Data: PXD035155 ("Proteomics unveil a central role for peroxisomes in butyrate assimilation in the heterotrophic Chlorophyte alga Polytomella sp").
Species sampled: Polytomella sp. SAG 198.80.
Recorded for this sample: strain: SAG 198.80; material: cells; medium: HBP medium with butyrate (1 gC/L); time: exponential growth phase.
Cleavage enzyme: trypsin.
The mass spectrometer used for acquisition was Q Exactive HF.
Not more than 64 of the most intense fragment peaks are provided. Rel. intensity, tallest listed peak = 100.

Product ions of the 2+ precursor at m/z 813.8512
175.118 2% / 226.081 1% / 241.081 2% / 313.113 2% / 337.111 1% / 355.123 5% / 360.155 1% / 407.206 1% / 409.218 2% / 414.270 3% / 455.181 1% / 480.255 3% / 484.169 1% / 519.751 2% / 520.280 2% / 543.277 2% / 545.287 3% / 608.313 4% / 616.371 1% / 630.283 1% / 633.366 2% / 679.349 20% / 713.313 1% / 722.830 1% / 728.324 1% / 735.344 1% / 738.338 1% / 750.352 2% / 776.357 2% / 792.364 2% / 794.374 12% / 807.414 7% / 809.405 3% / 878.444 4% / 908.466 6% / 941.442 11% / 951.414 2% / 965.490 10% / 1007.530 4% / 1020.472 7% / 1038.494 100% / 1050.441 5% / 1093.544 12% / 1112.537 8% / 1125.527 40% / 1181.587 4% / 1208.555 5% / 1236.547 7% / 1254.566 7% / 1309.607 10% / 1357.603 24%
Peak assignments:
| m/z | ion |
|---|---|
| 175.118 | y1 |
| 409.218 | y3 |
| 480.255 | y4 |
| 608.313 | y5 |
| 679.349 | y6 |
| 794.374 | y7 |
| 941.442 | y8 |
| 1038.494 | y9 |
| 519.751 | y9²⁺ |
| 1125.527 | y10 |
| 1254.566 | y11 |
| 1236.547 | y11-H2O |
| 241.081 | b2-H2O |
| 355.123 | b3-H2O |
| 484.169 | b4-H2O |
| 360.155 | internal-PFD |
| 630.283 | internal-PFDAQA |
Proposed peptide: EENESPFDAQAFSR
Match probability: 99%
Mods: none
Share of listed intensity explained: 61%
Bond coverage: 10 of 13
Source protein: glucose-1-phosphate adenylyltransferase (PPAR00522_LOCUS6179, A0A6U0V060)
Stretches of unproven order: E1-N3, F12-S13